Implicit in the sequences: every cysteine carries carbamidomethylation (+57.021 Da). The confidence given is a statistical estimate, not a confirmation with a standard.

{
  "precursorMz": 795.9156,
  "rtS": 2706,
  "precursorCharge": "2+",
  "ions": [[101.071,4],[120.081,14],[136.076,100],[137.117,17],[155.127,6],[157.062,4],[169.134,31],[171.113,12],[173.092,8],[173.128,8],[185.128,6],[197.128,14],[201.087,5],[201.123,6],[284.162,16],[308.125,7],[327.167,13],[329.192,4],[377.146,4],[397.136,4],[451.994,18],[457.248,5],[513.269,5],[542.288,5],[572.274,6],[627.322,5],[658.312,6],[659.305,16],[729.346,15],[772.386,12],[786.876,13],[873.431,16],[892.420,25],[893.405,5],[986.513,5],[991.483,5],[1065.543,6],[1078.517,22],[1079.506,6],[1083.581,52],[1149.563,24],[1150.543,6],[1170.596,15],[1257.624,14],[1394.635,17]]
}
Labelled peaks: 155.127 -> y1; 329.192 -> y3; 457.248 -> y4; 572.274 -> y5; 659.305 -> y6; 772.386 -> y7; 873.431 -> y8; 986.513 -> y9; 1083.581 -> y10; 542.288 -> y10²⁺; 1170.596 -> y11; 1257.624 -> y12; 171.113 -> b2; 137.117 -> y1-H2O; 1065.543 -> y10-H2O; 173.128 -> int. LS-CO; 201.123 -> int. LS; 101.071 -> imm(Q); 136.076 -> imm(Y)
Leading candidate: IGYSSPLTLSDQSSK[Label:13C(6)15N(2)]
Chance of being right: 0.90
Modifications: a heavy SILAC label on K15; Molecular formula: C62[13C]6H111N15[15N]2O26; Monoisotopic mass: 1589.8028 Da; Share of listed intensity explained: 51%; Protein: Long-chain-fatty-acid--CoA ligase 4 (ACSL4, O60488); Position in protein: 340-354; Measured neutral mass: 1589.817 Da; Stretches of unproven order: I1-G2

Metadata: Recorded for this sample: organism: Homo sapiens; hepatitis C virus; strain: Huh7.5; material: cell lysate streptavidin pull-down; extract: biotinylated proteins, streptavidin enrichment, in-gel trypsin digest. Digestion enzyme: trypsin. The spectra come from Q Exactive, and fragmentation was by HCD.